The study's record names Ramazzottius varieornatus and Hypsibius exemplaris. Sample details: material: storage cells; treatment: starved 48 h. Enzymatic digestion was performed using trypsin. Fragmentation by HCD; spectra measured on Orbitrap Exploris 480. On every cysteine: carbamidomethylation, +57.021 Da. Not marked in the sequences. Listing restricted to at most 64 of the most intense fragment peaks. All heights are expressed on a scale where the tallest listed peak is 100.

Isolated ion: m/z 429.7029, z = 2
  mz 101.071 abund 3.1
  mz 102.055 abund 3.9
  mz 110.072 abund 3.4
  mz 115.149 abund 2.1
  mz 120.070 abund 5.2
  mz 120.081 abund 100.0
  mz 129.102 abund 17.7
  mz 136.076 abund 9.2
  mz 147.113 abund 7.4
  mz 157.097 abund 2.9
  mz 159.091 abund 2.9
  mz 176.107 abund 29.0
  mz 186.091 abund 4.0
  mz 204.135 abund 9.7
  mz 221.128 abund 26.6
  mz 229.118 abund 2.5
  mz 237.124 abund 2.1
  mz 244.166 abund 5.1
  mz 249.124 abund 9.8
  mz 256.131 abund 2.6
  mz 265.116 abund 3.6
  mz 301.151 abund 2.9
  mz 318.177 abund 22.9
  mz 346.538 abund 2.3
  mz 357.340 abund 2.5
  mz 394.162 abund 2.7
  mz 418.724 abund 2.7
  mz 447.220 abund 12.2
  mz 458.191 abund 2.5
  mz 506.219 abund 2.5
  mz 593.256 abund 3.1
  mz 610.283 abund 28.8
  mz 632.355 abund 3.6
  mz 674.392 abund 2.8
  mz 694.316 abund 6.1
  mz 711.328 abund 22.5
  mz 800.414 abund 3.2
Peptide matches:
1) FTYENGK 0.99
Matched intensity: 76%
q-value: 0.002
Residues whose order the peaks leave open: none
Peak annotations: 102.055 immonium E, 120.081 immonium F, 129.102 y1-18, 136.076 immonium Y, 147.113 y1, 204.135 y2, 221.128 a2, 237.124 internal-TY-28, 249.124 b2, 265.116 internal-TY, 301.151 y3-17, 318.177 y3, 394.162 internal-TYE, 447.220 y4, 593.256 y5-17, 610.283 y5, 711.328 y6